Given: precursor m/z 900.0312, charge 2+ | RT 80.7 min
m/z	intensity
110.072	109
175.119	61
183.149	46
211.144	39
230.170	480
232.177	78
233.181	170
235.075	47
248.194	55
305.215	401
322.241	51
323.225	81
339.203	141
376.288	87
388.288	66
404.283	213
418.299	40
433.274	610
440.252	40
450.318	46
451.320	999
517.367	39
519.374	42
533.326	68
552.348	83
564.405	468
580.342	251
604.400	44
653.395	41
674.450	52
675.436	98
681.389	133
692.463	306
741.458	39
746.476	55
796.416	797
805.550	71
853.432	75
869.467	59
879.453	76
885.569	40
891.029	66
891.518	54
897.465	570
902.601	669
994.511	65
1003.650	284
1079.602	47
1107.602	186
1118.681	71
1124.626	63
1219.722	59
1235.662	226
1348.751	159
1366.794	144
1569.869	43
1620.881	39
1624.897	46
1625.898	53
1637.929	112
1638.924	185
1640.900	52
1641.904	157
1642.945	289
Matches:
1. [+304.2071]-QFTDTPLQIK[+304.2071] (very high)
Modified residues: a TMTpro tag on the N-terminus and a TMTpro tag on K10 | Chemical formula: C70[13C]14H137N15[15N]4O23 | Calculated mass: 1798.0486 Da | Protein: Transcription elongation factor SPT5 (SUPT5H, O00267) | Location: 204-213 | Taxon: Homo sapiens | Order not fixed by the main ion series: none
Peak assignments: 183.149 is int PL-CO | 211.144 is int PL | 305.215 is tag ion | 339.203 is int PLQ | 433.274 is b(1) | 440.252 is int TPLQ | 451.320 is y(1) | 552.348 is a(2) | 564.405 is y(2) | 580.342 is b(2) | 653.395 is a(3) | 674.450 is y(3)-H2O | 675.436 is y(3)-NH3 | 681.389 is b(3) | 692.463 is y(3) | 796.416 is b(4) | 805.550 is y(4) | 869.467 is a(5) | 879.453 is b(5)-H2O | 885.569 is y(5)-NH3 | 891.029 is precursor-H2O 2+ | 891.518 is precursor-NH3 2+ | 897.465 is b(5) | 902.601 is y(5) | 994.511 is b(6) | 1003.650 is y(6) | 1079.602 is a(7) | 1107.602 is b(7) | 1118.681 is y(7) | 1219.722 is y(8) | 1235.662 is b(8) | 1348.751 is b(9) | 1366.794 is y(9)

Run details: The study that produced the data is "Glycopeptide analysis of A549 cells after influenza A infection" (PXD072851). Conditions of this sample: organism: Homo sapiens; influenza A virus; strain: A549; material: cells; fraction: F14. The digest was prepared with trypsin. The method of fragmentation was HCD.